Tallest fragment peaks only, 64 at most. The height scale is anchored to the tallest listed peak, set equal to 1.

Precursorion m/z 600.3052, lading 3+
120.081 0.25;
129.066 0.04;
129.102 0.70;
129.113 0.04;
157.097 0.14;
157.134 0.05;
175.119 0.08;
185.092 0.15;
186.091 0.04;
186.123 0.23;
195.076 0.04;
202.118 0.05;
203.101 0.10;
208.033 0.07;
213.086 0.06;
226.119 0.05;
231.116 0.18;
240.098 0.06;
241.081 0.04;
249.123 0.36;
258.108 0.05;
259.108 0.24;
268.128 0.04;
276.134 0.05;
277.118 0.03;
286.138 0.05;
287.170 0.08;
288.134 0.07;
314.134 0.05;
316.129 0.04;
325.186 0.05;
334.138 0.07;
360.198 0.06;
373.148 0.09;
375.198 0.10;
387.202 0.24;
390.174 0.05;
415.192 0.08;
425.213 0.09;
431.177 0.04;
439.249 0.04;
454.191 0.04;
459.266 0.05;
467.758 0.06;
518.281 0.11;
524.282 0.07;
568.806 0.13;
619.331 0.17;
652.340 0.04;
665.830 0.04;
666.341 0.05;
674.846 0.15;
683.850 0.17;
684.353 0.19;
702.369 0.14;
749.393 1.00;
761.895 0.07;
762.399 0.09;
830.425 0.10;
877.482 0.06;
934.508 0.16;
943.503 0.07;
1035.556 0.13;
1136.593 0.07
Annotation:
175.119 → y1 +R
425.213 → y3 +SY
524.282 → y4 +V
652.340 → y5 +Q
749.393 → y6 +P
375.198 → y6^2+
877.482 → y7 +K
439.249 → y7^2+
934.508 → y8 +G
467.758 → y8^2+
1035.556 → y9 +T
518.281 → y9^2+
1136.593 → y10 +T
568.806 → y10^2+
619.331 → y11^2+ +T
683.850 → y12^2+ +E
761.895 → y14^2+ +GV
277.118 → b2 +EF
334.138 → b3 +G
674.846 → y12-18^2+
259.108 → b2-18
316.129 → b3-18
415.192 → b4-18
249.123 → a2
129.102 → internal GV-28
157.097 → internal GV
185.092 → internal TT-18
186.123 → internal GK
203.101 → internal TT
226.119 → internal PQ
268.128 → internal GVE-18
286.138 → internal GVE
287.170 → internal TGK
325.186 → internal PQV
120.081 → imm(F)
129.113 → imm(R)
684.353 → y12^2+ 13C
762.399 → y14^2+ 13C
Possible identities:
#1 EFGVETTTGKPQVSYR [near certain, 99%]
PTMs: none; Intensity explained: 76%; Bond coverage: 13 of 15; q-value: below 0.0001; Observed mass: 1797.894 Da; Order taken from the database: E1-F2, S14-Y15

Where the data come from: The enzyme used for digestion was trypsin. MS/MS on Q Exactive, fragmentation by HCD.